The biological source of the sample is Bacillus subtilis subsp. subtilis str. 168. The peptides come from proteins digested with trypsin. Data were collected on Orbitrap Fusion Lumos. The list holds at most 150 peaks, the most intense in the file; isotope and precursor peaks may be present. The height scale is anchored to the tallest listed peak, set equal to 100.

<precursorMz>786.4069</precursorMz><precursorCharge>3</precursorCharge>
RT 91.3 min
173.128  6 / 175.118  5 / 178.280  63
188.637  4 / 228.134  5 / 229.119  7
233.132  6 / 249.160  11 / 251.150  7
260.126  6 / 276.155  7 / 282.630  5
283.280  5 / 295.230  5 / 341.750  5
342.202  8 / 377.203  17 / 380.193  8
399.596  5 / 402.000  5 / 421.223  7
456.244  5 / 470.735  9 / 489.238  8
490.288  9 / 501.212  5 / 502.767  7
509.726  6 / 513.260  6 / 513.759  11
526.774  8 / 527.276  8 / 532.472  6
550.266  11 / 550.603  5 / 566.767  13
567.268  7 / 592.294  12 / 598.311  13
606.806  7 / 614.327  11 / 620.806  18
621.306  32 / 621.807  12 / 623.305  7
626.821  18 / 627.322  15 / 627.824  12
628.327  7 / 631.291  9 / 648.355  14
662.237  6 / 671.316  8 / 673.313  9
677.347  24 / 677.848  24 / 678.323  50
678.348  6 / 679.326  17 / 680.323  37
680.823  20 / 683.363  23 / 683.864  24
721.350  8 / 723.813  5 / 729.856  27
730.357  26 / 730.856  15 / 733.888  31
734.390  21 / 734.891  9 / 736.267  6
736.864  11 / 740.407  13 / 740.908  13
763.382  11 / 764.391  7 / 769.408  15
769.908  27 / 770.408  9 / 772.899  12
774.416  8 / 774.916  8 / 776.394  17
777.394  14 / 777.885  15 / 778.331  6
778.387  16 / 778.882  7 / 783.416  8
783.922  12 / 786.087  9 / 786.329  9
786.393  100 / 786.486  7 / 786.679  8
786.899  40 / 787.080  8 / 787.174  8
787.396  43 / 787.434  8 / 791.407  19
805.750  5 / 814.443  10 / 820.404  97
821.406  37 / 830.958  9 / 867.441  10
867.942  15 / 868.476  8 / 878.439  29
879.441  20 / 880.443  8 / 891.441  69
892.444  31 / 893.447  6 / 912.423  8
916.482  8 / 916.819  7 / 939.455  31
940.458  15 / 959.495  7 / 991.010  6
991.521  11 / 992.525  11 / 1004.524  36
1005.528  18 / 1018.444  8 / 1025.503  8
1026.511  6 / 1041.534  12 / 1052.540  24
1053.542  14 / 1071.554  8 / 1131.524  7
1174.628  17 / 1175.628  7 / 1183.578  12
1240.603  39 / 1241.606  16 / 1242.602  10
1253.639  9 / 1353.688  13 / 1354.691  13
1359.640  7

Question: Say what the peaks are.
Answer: y2 +EK 276.155; y3 +T 377.203; y4 +I 490.288; y6 +GT 648.355; y7 +D 763.382; y8 +G 820.404; y9 +A 891.441; y10 +I 1004.524; y10^2+ 502.767; y12 +GI 1174.628; y15^2+ +YIM 791.407; b2 +IH 251.150; b3 +E 380.193; b7 776.394; b8 +Y 939.455; b9 +I 1052.540; b9^2+ 526.774; b10 +M 1183.578; b10^2+ 592.294; b11 +G 1240.603; b11^2+ 620.806; b12 +I 1353.688; b12^2+ 677.347; b13^2+ +I 733.888; b14^2+ +A 769.408; b19^2+ 991.010; b20^2+ +T 1041.534; int. DL 229.119; b9^2+ isotope 527.276; b12^2+ isotope 677.848; b12^2+ 2nd isotope 678.348; b13^2+ isotope 734.390; b13^2+ 2nd isotope 734.891; y7 isotope 764.391; b14^2+ isotope 769.908; b14^2+ 2nd isotope 770.408; b7 isotope 777.394; y8 isotope 821.406; y9 isotope 892.444; y9 2nd isotope 893.447; b8 isotope 940.458; y10 isotope 1005.528; b9 isotope 1053.542; y12 isotope 1175.628; b11 isotope 1241.606; b11 2nd isotope 1242.602; b12 isotope 1354.691

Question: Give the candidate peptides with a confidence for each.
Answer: IHEPDLAYIMGIIAGDGTITEK [very high, 99%]

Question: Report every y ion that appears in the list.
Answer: y2, y3, y4, y6, y7, y8, y9, y10, y12 and y15.

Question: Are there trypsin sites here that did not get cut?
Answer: No, none.

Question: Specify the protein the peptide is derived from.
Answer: Ribonucleoside-diphosphate reductase NrdEB subunit alpha (nrdEB, O31875), residues 495 to 516 (shared; other genes: 2).